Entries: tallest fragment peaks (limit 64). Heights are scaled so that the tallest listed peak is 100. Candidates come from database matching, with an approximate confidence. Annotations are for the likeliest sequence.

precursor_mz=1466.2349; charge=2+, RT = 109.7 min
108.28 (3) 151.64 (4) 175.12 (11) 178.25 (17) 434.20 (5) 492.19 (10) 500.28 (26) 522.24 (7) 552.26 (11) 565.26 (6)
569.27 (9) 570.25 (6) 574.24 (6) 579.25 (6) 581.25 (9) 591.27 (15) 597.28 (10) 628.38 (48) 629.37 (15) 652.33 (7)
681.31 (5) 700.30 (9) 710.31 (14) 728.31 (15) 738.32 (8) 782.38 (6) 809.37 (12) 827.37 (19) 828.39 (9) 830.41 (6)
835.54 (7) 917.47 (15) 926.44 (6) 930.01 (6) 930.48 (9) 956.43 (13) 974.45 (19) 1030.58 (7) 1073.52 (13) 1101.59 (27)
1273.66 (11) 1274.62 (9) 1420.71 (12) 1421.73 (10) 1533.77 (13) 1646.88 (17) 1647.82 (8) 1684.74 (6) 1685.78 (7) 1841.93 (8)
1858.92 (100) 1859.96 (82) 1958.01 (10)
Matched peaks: 175.12 is y1, 434.20 is b5, 500.28 is y4, 569.27 is a6, 579.25 is b6-H2O, 597.28 is b6, 628.38 is y5, 728.31 is b7, 809.37 is b8-H2O, 827.37 is b8, 917.47 is y8, 956.43 is b9-H2O, 974.45 is b9, 1073.52 is b10, 1101.59 is y10, 1273.66 is y12, 1420.71 is y13, 1533.77 is y14, 1646.88 is y15, 1841.93 is y17-NH3, 1858.92 is y17, 1958.01 is y18
Suggested sequence: FASAGYMVFVPDILFGDAISSDKPIDR, 99%
Mods: none
Theoretical neutral mass: 2930.4524 Da

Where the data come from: Sample details: organism: Saccharomyces cerevisiae. Proteins were cut into peptides with trypsin. Peptides were fragmented with HCD.